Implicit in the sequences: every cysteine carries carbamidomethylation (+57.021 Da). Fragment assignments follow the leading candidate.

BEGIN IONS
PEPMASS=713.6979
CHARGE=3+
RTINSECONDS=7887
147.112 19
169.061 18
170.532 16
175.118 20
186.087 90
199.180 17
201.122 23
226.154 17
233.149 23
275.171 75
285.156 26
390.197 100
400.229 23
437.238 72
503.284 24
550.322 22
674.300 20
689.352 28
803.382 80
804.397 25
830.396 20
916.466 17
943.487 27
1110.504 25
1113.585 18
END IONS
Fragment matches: 147.112 is y1 | 169.061 is b2-NH3 | 186.087 is b2 | 201.122 is y2-NH3 | 275.171 is y3 | 285.156 is b3 | 390.197 is y4 | 437.238 is internal-PPLE | 503.284 is y5 | 550.322 is internal-PPLEI | 674.300 is b7 | 689.352 is y7 | 803.382 is y8 | 916.466 is y9 | 1110.504 is b11
Putative peptide: GQVASCAPPLEILNGEIN[Deamidated]GAK - secure, 99%
PTMs: deamidation on N18; Formula: C91H151N25O32S; Calculated monoisotopic mass: 2138.0678 Da; Bonds covered: 11 of 20; Residues whose order the peaks leave open: G1-Q2, A4-A7, P8-E11, G15-E16, G19-A20

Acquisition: Digest: trypsin. Spectra from Q Exactive Plus.